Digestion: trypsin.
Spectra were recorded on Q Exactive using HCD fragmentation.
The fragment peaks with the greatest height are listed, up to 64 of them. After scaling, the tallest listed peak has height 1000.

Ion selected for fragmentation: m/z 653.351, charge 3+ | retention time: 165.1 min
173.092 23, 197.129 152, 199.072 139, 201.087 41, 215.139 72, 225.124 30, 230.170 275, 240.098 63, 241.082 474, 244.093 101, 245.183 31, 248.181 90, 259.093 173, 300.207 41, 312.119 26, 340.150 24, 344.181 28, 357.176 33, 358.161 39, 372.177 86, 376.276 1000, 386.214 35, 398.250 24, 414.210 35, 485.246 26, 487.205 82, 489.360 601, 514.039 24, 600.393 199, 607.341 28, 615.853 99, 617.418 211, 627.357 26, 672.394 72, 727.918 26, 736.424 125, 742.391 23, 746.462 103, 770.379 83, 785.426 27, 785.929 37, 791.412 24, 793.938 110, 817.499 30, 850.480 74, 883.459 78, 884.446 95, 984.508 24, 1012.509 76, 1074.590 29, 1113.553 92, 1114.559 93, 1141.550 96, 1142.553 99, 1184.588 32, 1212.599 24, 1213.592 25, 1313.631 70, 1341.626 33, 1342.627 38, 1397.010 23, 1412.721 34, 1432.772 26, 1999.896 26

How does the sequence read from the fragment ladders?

A neutral mass of 1957.031 Da follows from the precursor at m/z 653.351 with charge 3+.

y series, reading in from the C-terminus, initial value water plus a proton (19.018):
y1 376.276: +357.258 = K(+229.16)
y2 489.360: +113.084 = L/I
y3 617.418: +128.058 = Q
y4 746.462: +129.044 = E
y5 817.499: +71.037 = A
y7 1074.590: +257.091 = tentatively C(+57.02) + P, or E + Q, order unknown
From the final y ion to the full peptide (MH+): 883.45 = an open gap

Beginning at a proton (1.007), read the b ions from the N-terminus:
b2 259.093: +258.086 = tentatively E + E
b3 372.177: +113.084 = L/I
b4 487.205: +115.028 = D
b ion 884.446: +397.241 = an open gap
b ion 1012.509: +128.063 = Q
b ion 1141.550: +129.041 = E
b ion 1341.626: +200.076 = tentatively A + E, order unknown
Remainder from the last b ion to MH+ minus water: 598.40 = an open gap

Sequence with mass gaps: (258.086 Da)LD(397.241 Da)QEAEQLK(+229.16). Mass does not tell L from I, so L stands for either.

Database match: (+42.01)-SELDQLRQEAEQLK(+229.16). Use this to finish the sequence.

(+42.01)-SE accounts for the 258.086 gap (calc. 258.085).
QLR accounts for the 397.241 gap (calc. 397.244).
The whole peptide comes to 1957.032 Da, against 1957.031 measured.

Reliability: 0.99
Peaks accounted for: {"173.092": "internal EA-28", "201.087": "internal EA", "230.170": "tag ion", "241.082": "b2-18", "244.093": "internal DQ", "245.183": "y2^2", "259.093": "b2", "340.150": "internal ELD-18", "344.181": "a3", "357.176": "internal LDQ", "358.161": "internal ELD", "372.177": "b3", "376.276": "y1", "398.250": "internal QLR", "414.210": "internal RQE", "485.246": "internal RQEA", "487.205": "b4", "489.360": "y2", "600.393": "y3-17", "607.341": "y8-17^2", "615.853": "y8^2", "617.418": "y3", "672.394": "y9^2", "727.918": "y10-17^2", "736.424": "y10^2", "746.462": "y4", "785.426": "y11-17^2", "785.929": "y11-17^2 13C", "793.938": "y11^2", "817.499": "y5", "850.480": "y12^2", "884.446": "b7", "984.508": "a8", "1012.509": "b8", "1074.590": "y7", "1113.553": "a9", "1114.559": "a9 13C", "1141.550": "b9", "1142.553": "b9 13C", "1313.631": "a11", "1341.626": "b11", "1342.627": "b11 13C"}